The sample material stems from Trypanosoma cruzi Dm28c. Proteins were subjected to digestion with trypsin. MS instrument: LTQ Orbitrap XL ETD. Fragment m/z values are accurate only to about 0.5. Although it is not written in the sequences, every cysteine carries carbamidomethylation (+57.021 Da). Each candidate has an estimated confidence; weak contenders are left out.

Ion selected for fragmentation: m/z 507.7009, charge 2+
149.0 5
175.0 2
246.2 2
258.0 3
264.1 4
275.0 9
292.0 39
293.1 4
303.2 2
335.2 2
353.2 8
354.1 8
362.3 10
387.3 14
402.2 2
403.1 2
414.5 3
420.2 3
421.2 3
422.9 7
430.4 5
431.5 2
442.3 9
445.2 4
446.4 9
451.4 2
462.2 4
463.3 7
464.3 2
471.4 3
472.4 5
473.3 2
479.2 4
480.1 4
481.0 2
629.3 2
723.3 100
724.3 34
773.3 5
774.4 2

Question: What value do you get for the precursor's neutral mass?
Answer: The m/z less the proton mass (1.00728), all multiplied by 2, is 1013.387 Da.

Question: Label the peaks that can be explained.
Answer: 175.0 [y1 +R], 303.2 [y2 +Q], 463.3 [y3 +C], 723.3 [y5 +PY], 362.3 [y5 2+], 442.3 [y6 2+ +C], 292.0 [b2 +MC], 445.2 [y3-H2O], 275.0 [b2-NH3], 264.1 [a2], 464.3 [y3 isotope], 724.3 [y5 isotope]

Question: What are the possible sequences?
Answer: {"MCPYCQR": "99%"}

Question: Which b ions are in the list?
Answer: b2.

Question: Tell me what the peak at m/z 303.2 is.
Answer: m/z 303.2 = y2; the last 2 residues (QR), charge 1+.

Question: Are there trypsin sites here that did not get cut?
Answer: Zero.

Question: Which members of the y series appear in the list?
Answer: y1, y2, y3, y5 and y6.